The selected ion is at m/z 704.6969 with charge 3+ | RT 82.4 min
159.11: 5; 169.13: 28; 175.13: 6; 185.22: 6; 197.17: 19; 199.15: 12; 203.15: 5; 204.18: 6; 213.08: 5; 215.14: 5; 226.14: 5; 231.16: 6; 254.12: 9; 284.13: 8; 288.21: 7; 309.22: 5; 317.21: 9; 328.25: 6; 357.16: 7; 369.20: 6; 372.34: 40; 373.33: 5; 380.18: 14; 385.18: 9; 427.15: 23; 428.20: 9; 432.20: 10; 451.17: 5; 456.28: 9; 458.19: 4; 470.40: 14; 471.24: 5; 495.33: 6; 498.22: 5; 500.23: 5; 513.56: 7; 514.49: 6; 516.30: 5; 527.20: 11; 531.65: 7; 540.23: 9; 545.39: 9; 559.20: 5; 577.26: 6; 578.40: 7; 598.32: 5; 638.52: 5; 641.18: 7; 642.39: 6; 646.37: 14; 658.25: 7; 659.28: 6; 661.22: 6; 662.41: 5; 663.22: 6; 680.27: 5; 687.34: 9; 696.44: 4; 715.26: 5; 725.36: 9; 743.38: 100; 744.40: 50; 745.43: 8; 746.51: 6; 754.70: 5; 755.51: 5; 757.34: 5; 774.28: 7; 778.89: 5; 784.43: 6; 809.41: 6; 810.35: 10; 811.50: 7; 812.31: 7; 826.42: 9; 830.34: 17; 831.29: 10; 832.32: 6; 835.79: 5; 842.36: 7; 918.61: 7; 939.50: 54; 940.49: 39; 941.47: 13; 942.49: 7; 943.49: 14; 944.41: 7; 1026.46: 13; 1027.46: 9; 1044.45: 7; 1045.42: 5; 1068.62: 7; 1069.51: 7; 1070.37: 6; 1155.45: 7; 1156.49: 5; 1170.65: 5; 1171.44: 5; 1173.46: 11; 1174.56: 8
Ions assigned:
204.18 y2 +GK
317.21 y3 +L
432.20 y4 +D
545.39 y5 +L
646.37 y6 +T
743.38 y7 +P
372.34 y7^2
939.50 y9 +PV
470.40 y9^2
1068.62 y10 +E
254.12 b3 +GPV
385.18 b4 +M
456.28 b5 +A
527.20 b6 +A
658.25 b7 +M
715.26 b8 +G
830.34 b9 +D
943.49 b10 +L
1044.45 b11 +T
1173.46 b12 +E
812.31 b9-18
1026.46 b11-18
1155.45 b12-18
226.14 a3
687.34 a8
744.40 y7 13C
831.29 b9 13C
940.49 y9 13C
944.41 b10 13C
1027.46 b11-18 13C
1045.42 b11 13C
1156.49 b12-18 13C
1174.56 b12 13C
Assignment: GPVMAAMGDLTEPVPTLDLGK
Conf.: almost certain
Modified residues: none; Elemental formula: C92H154N22O30S2; Monoisotopic mass: 2111.0643 Da; Bond coverage: 16 of 20; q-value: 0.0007; Observed mass: 2111.069 Da; Residues the ladder does not order: G1-V3, P13-V14, G20-K21

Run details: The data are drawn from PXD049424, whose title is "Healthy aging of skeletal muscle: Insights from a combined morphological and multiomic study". Material from Homo sapiens was analysed. The protein sample was treated with trypsin for digestion. Spectra were acquired by HCD fragmentation; the instrument was Orbitrap Fusion Lumos. Low-resolution MS/MS; allow 0.5 m/z on fragment masses.